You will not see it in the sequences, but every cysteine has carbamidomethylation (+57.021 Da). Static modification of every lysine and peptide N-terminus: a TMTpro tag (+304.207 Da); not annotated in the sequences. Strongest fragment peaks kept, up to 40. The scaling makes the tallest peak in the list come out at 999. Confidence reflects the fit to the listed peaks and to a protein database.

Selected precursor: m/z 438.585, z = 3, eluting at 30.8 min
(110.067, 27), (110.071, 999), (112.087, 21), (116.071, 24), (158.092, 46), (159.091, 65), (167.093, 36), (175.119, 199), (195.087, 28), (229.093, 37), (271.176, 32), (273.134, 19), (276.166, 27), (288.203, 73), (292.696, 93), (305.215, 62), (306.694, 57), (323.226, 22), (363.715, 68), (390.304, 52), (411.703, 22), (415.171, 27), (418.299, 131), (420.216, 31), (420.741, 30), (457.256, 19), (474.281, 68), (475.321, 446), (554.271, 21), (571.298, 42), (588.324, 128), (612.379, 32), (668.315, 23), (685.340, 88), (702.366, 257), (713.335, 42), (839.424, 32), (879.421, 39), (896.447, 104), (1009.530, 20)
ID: LGHNNWLR
Estimated confidence: very high
Mods: only the fixed ones; Theoretical neutral mass: 1312.7325 Da; Cleavages seen: 7 of 7; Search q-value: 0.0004; Stretches of unproven order: none
Annotation:
| m/z | ion |
|---|---|
| 175.119 | y_1 |
| 288.203 | y_2 |
| 474.281 | y_3 |
| 588.324 | y_4 |
| 702.366 | y_5 |
| 839.424 | y_6 |
| 420.216 | y_6²⁺ |
| 896.447 | y_7 |
| 418.299 | b_1 |
| 475.321 | b_2 |
| 612.379 | b_3 |
| 306.694 | b_3²⁺ |
| 363.715 | b_4²⁺ |
| 158.092 | y_1-NH3 |
| 271.176 | y_2-NH3 |
| 457.256 | y_3-NH3 |
| 571.298 | y_4-NH3 |
| 685.340 | y_5-NH3 |
| 411.703 | y_6-NH3²⁺ |
| 879.421 | y_7-NH3 |
| 390.304 | a_1 |
| 167.093 | internal-GH-CO |
| 195.087 | internal-GH |
| 229.093 | internal-NN |
| 415.171 | internal-NNW |
| 110.071 | imm H |
| 112.087 | imm R-NH3 |
| 159.091 | imm W |
| 305.215 | intact tag |

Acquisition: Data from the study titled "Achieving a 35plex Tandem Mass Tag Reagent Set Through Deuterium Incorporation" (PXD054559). Source organism: Homo sapiens. Experimental condition: material: cells. Digestion enzyme: trypsin. Dissociation method: HCD.